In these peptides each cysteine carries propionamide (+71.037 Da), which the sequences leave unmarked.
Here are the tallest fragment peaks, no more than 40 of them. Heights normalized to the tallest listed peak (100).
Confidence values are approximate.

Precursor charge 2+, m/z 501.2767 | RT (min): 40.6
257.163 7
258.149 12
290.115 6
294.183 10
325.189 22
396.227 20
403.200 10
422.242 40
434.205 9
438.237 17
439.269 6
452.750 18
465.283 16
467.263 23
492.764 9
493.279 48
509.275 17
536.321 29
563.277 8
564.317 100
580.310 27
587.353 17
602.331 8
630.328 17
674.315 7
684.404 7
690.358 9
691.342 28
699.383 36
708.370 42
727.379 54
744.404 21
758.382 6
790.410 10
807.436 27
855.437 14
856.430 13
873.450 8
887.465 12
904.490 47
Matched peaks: 438.237 -> y3 | 509.275 -> y4 | 580.310 -> y5 | 708.370 -> y6 | 807.436 -> y7 | 904.490 -> y8 | 452.750 -> y8^2 | 294.183 -> b3 | 422.242 -> b4 | 493.279 -> b5 | 564.317 -> b6 | 727.379 -> b7 | 855.437 -> b8 | 257.163 -> y2-18 | 258.149 -> y2-17 | 691.342 -> y6-17 | 790.410 -> y7-17 | 887.465 -> y8-17 | 465.283 -> a5 | 536.321 -> a6 | 699.383 -> a7 | 492.764 -> p-17^2 | 325.189 -> internal PVQ | 396.227 -> internal PVQA | 434.205 -> internal QAAY | 467.263 -> internal PVQAA | 630.328 -> internal PVQAAY
Candidates, best first: {"PPVQAAYQK": 0.99}
Formula: C46H72N12O13 | Cleavages seen: 8 of 8 | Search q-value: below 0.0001 | Precursor neutral mass: 1000.539 Da | Residues whose order the peaks leave open: none

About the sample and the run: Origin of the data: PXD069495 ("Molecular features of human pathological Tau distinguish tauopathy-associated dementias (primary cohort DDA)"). Taxonomy: Homo sapiens. Recorded for this sample: material: cerebral cortex; clinical group: Alzheimer disease; extract: sarkosyl-insoluble fraction. The proteins had been digested by trypsin. These spectra were measured on timsTOF Pro.